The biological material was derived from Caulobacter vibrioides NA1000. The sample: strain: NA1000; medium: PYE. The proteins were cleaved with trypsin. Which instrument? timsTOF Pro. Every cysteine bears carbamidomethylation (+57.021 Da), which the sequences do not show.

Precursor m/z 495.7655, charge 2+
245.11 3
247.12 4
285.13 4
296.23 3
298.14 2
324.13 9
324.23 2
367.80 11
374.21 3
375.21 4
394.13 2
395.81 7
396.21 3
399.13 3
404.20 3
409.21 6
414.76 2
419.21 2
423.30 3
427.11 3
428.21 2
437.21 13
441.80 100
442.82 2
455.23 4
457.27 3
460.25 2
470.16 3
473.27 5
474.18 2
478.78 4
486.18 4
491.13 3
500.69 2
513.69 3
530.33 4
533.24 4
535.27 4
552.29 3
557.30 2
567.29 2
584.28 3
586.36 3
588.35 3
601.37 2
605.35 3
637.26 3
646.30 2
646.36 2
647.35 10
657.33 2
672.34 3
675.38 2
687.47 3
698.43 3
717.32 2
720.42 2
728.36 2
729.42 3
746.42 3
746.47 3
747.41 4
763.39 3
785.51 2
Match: DAHLPIVPE (confidence 0.65) / other (confidence 0.35)
Neutral mass: 989.516 Da
Peak assignments:
245.11,y2
324.13,b3
437.21,b4
647.35,b6
746.42,b7